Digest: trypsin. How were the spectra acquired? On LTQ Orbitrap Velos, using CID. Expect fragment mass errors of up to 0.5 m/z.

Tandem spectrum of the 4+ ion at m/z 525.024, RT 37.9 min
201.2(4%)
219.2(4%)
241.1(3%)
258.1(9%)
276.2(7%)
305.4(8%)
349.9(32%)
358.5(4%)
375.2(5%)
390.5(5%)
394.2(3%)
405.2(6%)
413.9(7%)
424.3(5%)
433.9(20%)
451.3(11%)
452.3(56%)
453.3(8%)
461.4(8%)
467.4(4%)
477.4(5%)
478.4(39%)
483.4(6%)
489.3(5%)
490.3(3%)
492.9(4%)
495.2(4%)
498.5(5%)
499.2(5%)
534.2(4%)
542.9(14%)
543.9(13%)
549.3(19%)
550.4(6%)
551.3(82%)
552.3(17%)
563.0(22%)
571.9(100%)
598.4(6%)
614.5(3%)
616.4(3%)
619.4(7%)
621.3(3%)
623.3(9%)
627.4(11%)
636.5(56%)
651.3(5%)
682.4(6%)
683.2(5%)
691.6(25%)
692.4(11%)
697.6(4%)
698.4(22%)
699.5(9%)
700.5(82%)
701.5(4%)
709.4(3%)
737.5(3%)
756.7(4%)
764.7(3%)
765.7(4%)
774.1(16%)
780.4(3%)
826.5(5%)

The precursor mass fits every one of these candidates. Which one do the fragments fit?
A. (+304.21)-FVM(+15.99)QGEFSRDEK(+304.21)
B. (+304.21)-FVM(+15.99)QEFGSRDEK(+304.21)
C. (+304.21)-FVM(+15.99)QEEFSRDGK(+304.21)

Selected: C, (+304.21)-FVM(+15.99)QEEFSRDGK(+304.21). b and y ions that find a matching peak: 14 for A, 14 for B and 16 for C.

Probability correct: 0.99
Ion assignments: 349.9 -> b3²⁺; 433.9 -> y5²⁺; 451.3 -> y1; 452.3 -> b1; 453.3 -> b1 iso1; 478.4 -> b5²⁺; 542.9 -> b6²⁺; 549.3 -> y11³⁺; 551.3 -> b2; 552.3 -> b2 iso1; 563.0 -> y7-H2O²⁺; 571.9 -> y7²⁺; 623.3 -> y3; 627.4 -> y8-H2O²⁺; 636.5 -> y8²⁺; 698.4 -> b3; 699.5 -> b3 iso1; 700.5 -> y9²⁺; 774.1 -> y10²⁺; 826.5 -> b4